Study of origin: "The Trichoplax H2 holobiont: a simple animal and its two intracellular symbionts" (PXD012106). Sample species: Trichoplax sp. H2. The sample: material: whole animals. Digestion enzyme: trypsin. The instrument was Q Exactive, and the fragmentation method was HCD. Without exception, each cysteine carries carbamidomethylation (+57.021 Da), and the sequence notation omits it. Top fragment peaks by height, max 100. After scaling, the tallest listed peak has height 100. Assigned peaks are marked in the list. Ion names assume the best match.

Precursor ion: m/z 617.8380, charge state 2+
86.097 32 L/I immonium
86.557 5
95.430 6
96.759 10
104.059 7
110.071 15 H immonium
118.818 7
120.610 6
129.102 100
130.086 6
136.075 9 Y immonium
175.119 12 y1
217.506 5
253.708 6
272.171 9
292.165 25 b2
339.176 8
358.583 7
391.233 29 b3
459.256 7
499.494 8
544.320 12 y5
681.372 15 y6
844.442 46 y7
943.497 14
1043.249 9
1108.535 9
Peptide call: YKVYHNLAAR
How sure: 99%
PTMs: none; Formula: C57H87N17O14; Calculated mass: 1233.6618 Da; Error: -0.3 ppm; Share of listed intensity explained: 46%; Bonds covered: 5 of 9; Protein match: Expressed protein (TRIADDRAFT_64281, B3S8E4); Measured neutral mass: 1233.661 Da; Residues the ladder does not order: Y1-K2, N6-A9